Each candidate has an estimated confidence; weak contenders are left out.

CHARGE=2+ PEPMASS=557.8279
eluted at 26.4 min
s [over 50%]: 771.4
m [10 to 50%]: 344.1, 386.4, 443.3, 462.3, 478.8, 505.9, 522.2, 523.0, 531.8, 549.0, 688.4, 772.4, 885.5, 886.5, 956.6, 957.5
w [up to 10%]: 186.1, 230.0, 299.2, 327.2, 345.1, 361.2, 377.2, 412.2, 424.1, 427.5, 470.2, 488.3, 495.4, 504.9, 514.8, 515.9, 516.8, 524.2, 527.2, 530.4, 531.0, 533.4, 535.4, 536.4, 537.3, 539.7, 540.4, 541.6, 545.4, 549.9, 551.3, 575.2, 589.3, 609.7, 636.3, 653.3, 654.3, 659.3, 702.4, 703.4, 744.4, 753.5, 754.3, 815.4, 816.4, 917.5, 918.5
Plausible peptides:
1) SAANPVLTTIK, confident, 99%
Formula: C49H87N13O16 | Calculated monoisotopic mass: 1113.6394 Da | Precursor error: +1.7 ppm | Intensity explained: 56% | Measured neutral mass: 1113.641 Da | Residues the ladder does not order: S1-A2, P5-V6, T9-K11
Fragment annotation: 230.0 [b3], 327.2 [b4-17], 344.1 [b4], 361.2 [y3], 386.4 [y7^2+], 424.1 [b5-17], 443.3 [y8^2+], 462.3 [y4], 478.8 [y9^2+], 522.2 [b6-18], 549.0 [parent-18^2+], 575.2 [y5], 636.3 [b7-17], 653.3 [b7], 753.5 [y7-18], 771.4 [y7], 772.4 [y7 M+1], 885.5 [y8], 956.6 [y9], 957.5 [y9 M+1]

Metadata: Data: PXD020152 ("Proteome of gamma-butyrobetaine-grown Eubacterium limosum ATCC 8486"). The sample is from Eubacterium limosum. Experimental condition: strain: ATCC 8486; genome: CP019962.1; material: cells; treatment: gamma-butyrobetaine as growth substrate; dose: 50 mM; medium: defined anaerobic low salt medium. Protein cleavage by trypsin. Instrument of acquisition: Orbitrap Fusion. Low-resolution MS/MS; allow 0.5 m/z on fragment masses.